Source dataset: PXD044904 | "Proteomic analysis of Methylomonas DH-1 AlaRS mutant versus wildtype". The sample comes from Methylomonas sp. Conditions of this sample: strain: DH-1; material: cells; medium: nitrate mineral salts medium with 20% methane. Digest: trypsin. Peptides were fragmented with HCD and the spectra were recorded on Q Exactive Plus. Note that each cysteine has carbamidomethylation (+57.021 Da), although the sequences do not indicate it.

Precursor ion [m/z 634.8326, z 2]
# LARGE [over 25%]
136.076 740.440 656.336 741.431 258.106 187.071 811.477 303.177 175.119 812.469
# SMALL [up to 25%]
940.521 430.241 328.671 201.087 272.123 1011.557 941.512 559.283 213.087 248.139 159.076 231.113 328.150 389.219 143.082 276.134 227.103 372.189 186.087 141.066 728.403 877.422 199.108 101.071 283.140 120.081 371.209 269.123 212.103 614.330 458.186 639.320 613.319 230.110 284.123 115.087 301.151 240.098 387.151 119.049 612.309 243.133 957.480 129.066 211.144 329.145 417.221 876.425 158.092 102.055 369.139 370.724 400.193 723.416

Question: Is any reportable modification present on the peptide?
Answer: No modification to report.

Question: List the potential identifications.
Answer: {"ADAAEAPLLNQR": "99%"}

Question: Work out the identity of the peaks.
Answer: imm. Q = 101.071; imm. E = 102.055; y1-NH3 = 158.092; a2 = 159.076; y1 = 175.119; b2 = 187.071; b3-H2O = 240.098; b3 = 258.106; int AAE = 272.123; a4 = 301.151; y2 = 303.177; b4 = 329.145; y6(2+) = 370.724; int DAAE = 387.151; y3-NH3 = 400.193; y3 = 417.221; b5 = 458.186; y6-NH3 = 723.416; y6 = 740.440; y7 = 811.477; y8 = 940.521; y9 = 1011.557

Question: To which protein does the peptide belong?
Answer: Methane monooxygenase/ammonia monooxygenase subunit C (A1356_09480, A0AA91DDL2, Methylomonas koyamae), residues 10 to 21 (shared; other genes: 1).

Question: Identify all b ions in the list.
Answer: b2, b3, b4 and b5.

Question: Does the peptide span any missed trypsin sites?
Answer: There are none.